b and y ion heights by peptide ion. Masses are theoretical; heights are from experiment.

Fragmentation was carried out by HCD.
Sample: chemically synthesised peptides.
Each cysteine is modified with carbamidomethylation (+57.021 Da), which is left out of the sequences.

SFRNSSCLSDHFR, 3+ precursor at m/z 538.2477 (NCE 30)
175.119: 16.2 [y1]
230.127: 13.1 [y3^2]
287.640: 4.9 [y4^2]
322.187: 12.7 [y2]
331.156: 23.6 [y5^2]
387.698: 6.2 [y6^2]
420.177: 3.6 [b7^2]
459.246: 34.0 [y3]
467.714: 4.0 [y7^2]
574.273: 32.0 [y4]
592.284: 12.5 [b5]
661.305: 100.0 [y5]
679.316: 22.7 [b6]
774.389: 25.1 [y6]
839.346: 43.3 [b7]
934.420: 6.4 [y7]

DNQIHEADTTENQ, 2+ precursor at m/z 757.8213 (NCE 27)
147.076: 64.5 [y1]
230.077: 11.3 [b2]
261.119: 100.0 [y2]
358.136: 25.0 [b3]
390.162: 11.7 [y3]
462.196: 5.2 [b8^2]
471.220: 11.6 [b4]
491.210: 10.6 [y4]
512.720: 9.7 [b9^2]
563.244: 9.9 [b10^2]
592.257: 6.0 [y5]
608.279: 24.0 [b5]
627.765: 15.5 [b11^2]
684.787: 14.1 [b12^2]
707.284: 2.2 [y6]
737.321: 29.4 [b6]
808.358: 41.2 [b7]
923.385: 48.5 [b8]
1024.433: 46.1 [b9]
1044.423: 6.8 [y9]
1125.481: 34.1 [b10]
1157.507: 3.5 [y10]
1254.523: 82.3 [b11]
1368.566: 35.9 [b12]

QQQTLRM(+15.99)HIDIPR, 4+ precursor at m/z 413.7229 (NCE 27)
175.119: 16.1 [y1]
257.124: 3.2 [b2]
272.172: 41.9 [y2]
307.187: 13.0 [y5^2]
351.859: 2.3 [y8^3]
385.256: 49.2 [y3]
389.554: 5.0 [y9^3]
423.236: 51.5 [y10^3]
449.234: 2.5 [y7^2]
465.922: 21.9 [y11^3]
500.283: 100.0 [y4]
520.259: 4.7 [b8^2]
583.827: 3.8 [y9^2]
613.367: 19.0 [y5]
634.351: 4.2 [y10^2]

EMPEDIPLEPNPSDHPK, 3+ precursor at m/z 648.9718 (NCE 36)
147.113: 28.6 [y1]
244.166: 26.6 [y2]
261.090: 7.6 [b2]
340.672: 16.4 [y6^2]
381.224: 25.8 [y3]
397.693: 2.9 [y7^2]
446.220: 18.5 [y8^2]
496.251: 5.1 [y4]
583.283: 9.8 [y5]
602.213: 1.4 [b5]
615.809: 3.9 [y11^2]
680.336: 100.0 [y6]
715.297: 8.7 [b6]
794.379: 20.5 [y7]
794.386: 20.5 [y14^2]
812.349: 1.9 [b7]
891.432: 58.1 [y8]
925.434: 1.4 [b8]
1020.474: 4.3 [y9]
1133.559: 3.9 [y10]
1230.611: 20.6 [y11]
1458.722: 1.1 [y13]